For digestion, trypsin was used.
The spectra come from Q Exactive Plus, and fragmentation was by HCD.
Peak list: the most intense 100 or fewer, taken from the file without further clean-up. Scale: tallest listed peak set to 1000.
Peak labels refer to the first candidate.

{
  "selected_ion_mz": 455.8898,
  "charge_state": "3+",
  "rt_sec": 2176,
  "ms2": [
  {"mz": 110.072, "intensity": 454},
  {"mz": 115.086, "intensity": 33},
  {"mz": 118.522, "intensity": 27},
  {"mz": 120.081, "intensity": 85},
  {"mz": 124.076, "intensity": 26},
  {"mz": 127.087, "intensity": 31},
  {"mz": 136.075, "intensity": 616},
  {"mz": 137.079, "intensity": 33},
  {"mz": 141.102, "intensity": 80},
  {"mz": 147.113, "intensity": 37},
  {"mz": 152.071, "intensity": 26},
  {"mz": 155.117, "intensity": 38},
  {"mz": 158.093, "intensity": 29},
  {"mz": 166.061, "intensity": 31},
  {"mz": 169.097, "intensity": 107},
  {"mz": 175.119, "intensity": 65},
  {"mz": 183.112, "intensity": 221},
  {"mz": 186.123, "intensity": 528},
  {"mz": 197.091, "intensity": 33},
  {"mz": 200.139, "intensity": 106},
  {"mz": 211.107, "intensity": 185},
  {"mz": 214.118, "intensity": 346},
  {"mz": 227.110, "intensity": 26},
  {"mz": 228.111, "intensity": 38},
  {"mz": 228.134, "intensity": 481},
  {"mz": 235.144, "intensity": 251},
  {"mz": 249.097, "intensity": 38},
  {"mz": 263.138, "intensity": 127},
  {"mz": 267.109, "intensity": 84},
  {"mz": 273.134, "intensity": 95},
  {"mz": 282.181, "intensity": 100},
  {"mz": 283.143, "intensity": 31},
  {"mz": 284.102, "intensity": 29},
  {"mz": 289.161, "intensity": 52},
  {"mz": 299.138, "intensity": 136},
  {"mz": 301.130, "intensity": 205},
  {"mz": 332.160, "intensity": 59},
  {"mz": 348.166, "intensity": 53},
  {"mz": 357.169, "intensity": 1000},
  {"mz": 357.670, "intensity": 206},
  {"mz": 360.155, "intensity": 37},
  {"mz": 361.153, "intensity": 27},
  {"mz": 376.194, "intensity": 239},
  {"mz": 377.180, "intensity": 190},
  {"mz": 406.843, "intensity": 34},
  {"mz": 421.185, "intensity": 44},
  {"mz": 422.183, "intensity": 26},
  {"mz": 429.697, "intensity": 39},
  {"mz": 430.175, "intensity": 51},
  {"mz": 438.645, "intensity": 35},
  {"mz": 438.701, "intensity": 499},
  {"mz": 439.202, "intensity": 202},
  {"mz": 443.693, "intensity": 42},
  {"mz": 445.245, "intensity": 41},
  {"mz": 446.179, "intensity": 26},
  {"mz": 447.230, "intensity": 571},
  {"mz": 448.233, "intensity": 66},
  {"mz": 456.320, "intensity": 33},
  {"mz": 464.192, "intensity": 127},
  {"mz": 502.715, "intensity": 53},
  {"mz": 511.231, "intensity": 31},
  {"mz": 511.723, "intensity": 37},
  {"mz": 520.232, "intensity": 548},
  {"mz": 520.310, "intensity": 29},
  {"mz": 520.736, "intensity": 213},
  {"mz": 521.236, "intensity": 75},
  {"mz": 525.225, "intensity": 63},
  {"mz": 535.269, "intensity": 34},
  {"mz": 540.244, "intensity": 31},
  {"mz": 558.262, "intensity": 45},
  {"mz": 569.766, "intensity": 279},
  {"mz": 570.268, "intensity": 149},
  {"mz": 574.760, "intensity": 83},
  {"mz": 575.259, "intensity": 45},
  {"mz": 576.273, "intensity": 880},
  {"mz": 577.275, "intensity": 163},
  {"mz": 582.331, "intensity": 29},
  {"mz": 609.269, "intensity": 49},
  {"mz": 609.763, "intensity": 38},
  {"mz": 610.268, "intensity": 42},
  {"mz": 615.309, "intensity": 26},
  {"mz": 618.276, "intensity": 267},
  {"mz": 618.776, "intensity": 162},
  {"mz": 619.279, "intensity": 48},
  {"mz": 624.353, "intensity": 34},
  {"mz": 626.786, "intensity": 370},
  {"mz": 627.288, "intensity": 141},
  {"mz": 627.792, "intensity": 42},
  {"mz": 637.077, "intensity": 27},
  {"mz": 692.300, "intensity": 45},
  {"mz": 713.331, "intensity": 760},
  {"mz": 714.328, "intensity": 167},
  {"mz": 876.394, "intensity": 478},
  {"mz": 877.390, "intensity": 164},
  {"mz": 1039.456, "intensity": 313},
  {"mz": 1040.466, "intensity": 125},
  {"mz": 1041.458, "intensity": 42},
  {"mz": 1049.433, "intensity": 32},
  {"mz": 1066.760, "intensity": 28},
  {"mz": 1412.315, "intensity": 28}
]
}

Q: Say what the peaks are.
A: 110.072 -> immonium H, 136.075 -> immonium Y, 137.079 -> immonium Y iso1, 158.093 -> y1-NH3, 175.119 -> y1, 186.123 -> internal NV-CO, 200.139 -> a2, 211.107 -> b2-NH3, 214.118 -> internal NV, 228.134 -> b2, 235.144 -> internal VY-CO, 249.097 -> internal HE-H2O, 263.138 -> internal VY, 267.109 -> internal HE, 273.134 -> internal YH-CO, 289.161 -> y3, 301.130 -> internal YH, 348.166 -> y7-H2O(2+), 357.169 -> y7(2+), 357.670 -> y7(2+) iso1, 376.194 -> y4, 377.180 -> internal NVY, 429.697 -> y8-H2O(2+), 430.175 -> internal YHE, 438.701 -> y8(2+), 439.202 -> y8(2+) iso1, 447.230 -> y5, 448.233 -> y5 iso1, 464.192 -> internal YYH, 511.231 -> y9-H2O(2+), 511.723 -> y9-NH3(2+), 520.232 -> y9(2+), 520.736 -> y9(2+) iso1, 521.236 -> y9(2+) iso2, 540.244 -> internal NVYY, 558.262 -> y6-H2O, 569.766 -> y10(2+), 570.268 -> y10(2+) iso1, 576.273 -> y6, 577.275 -> y6 iso1, 618.276 -> y11-NH3(2+), 618.776 -> y11-NH3(2+) iso1, 619.279 -> y11-NH3(2+) iso2, 626.786 -> y11(2+), 627.288 -> y11(2+) iso1, 627.792 -> y11(2+) iso2, 713.331 -> y7, 876.394 -> y8, 877.390 -> y8 iso1, 1039.456 -> y9, 1040.466 -> y9 iso1

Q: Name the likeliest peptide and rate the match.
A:
- INVYYHEASGGR: secure, 99%